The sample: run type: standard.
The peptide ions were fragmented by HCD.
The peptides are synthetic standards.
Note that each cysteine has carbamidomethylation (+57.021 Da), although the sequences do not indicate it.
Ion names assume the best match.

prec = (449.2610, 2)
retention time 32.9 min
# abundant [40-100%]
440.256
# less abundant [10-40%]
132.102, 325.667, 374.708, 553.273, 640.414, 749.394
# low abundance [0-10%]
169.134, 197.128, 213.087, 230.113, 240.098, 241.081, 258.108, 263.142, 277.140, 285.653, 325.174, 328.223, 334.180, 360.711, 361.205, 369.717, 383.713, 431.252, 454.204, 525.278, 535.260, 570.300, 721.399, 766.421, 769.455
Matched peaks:
m/z 132.102: y1 +L
m/z 328.223: y3 +PV
m/z 640.414: y6 +GRV
m/z 769.455: y7 +E
m/z 258.108: b2 +QE
m/z 570.300: b5 +GRV
m/z 285.653: b5^2
m/z 334.180: b6^2 +P
m/z 766.421: b7 +V
m/z 383.713: b7^2
m/z 240.098: b2-H2O
m/z 241.081: b2-NH3
m/z 454.204: b4-NH3
m/z 553.273: b5-NH3
m/z 277.140: b5-NH3^2
m/z 325.174: b6-H2O^2
m/z 325.667: b6-NH3^2
m/z 749.394: b7-NH3
m/z 374.708: b7-H2O^2
m/z 230.113: a2
m/z 440.256: parent-H2O^2
m/z 169.134: internal-VP-CO
m/z 197.128: internal-VP
ID: QEGRVPVL
P(correct): 99%
PTMs: none
Elemental formula: C39H68N12O12
Monoisotopic mass: 896.5080 Da
Precursor mass error: -0.6 ppm
Matched intensity: 91%
Measured neutral mass: 896.507 Da